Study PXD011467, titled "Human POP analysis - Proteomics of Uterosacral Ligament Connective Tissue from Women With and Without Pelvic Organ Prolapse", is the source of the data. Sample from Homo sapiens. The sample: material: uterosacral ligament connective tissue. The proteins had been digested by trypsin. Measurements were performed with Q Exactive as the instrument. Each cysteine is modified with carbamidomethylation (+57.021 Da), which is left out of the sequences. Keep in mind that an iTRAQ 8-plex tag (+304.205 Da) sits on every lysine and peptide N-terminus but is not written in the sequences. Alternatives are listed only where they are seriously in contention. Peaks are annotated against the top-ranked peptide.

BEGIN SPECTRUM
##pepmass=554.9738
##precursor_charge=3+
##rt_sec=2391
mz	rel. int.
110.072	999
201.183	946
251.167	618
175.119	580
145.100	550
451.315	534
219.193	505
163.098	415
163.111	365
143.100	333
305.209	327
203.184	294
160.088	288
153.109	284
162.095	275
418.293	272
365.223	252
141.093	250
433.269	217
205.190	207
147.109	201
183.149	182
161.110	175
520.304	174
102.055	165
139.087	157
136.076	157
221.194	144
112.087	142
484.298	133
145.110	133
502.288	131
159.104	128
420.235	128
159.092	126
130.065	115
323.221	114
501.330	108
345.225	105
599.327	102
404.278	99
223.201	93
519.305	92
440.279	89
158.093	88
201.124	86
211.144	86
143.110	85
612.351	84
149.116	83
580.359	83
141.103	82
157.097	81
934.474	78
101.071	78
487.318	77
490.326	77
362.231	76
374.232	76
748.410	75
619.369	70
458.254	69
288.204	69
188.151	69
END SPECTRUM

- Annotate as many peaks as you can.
  101.071 -> imm(Q), 102.055 -> imm(E), 112.087 -> imm(R-NH3), 158.093 -> y1-NH3, 175.119 -> y1, 251.167 -> y4^2+, 365.223 -> y6^2+, 433.269 -> b1, 458.254 -> y8^2+, 484.298 -> y4-NH3, 501.330 -> y4, 502.288 -> b2-H2O, 520.304 -> b2, 599.327 -> y5-NH3, 619.369 -> b3, 748.410 -> b4, 934.474 -> b6

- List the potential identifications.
  QSVEADIN(deam)GLRR
Probability: 99%